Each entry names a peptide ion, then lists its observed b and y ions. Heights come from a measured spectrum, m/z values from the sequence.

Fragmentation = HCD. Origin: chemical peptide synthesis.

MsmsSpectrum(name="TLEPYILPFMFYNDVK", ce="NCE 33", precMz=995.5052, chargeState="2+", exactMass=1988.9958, x=[147.11, 215.14, 246.18, 344.18, 361.21, 441.23, 475.25, 580.78, 604.30, 637.32, 638.31, 717.38, 785.38, 823.92, 830.47, 916.42, 1063.49, 1160.54, 1273.63, 1386.71, 1549.78, 1646.83], RelativeIntensity=[4, 33, 6, 7, 2, 2, 16, 2, 5, 1, 14, 4, 14, 1, 2, 6, 6, 100, 31, 9, 2, 8], ann=["y1", "b2", "y2", "b3", "y3", "b4", "y4", "y9^2+", "b5", "y10^2+", "y5", "b6", "y6", "y13^2+", "b7", "y7", "y8", "y9", "y10", "y11", "y12", "y13"])

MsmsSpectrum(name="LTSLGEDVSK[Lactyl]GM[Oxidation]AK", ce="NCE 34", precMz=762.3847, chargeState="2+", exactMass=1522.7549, x=[147.11, 215.14, 218.15, 302.17, 462.23, 472.28, 655.32, 808.42, 1109.51, 1309.63], RelativeIntensity=[100, 14, 55, 32, 8, 7, 13, 5, 62, 32], ann=["y1", "b2", "y2", "b3", "y8^2+", "b5", "y12^2+", "y7", "y10", "y12"])

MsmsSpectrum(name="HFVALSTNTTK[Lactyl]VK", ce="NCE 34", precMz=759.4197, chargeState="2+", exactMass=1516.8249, x=[147.11, 246.18, 285.13, 384.20, 446.30, 1063.60, 1134.64], RelativeIntensity=[46, 14, 100, 16, 18, 14, 25], ann=["y1", "y2", "b2", "b3", "y3", "y9", "y10"])

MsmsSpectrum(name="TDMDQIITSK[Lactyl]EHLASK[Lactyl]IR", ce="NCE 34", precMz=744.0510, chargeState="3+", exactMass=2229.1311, x=[175.12, 217.08, 288.20, 348.12, 448.77, 463.15, 488.32, 575.35, 591.21, 613.35, 646.39, 656.86, 707.39, 759.47, 763.93, 820.47, 884.50, 896.53, 942.02, 1025.57, 1225.69, 1312.72, 1413.77, 1526.85], RelativeIntensity=[46, 58, 10, 10, 10, 19, 5, 29, 14, 15, 54, 39, 88, 38, 100, 32, 12, 45, 23, 39, 7, 25, 24, 10], ann=["y1", "b2", "y2", "b3", "y7^2+", "b4", "y3", "y4", "b5", "y9^2+", "y5", "y10^2+", "y11^2+", "y6", "y12^2+", "y13^2+", "y14^2+", "y7", "y15^2+", "y8", "y9", "y10", "y11", "y12"])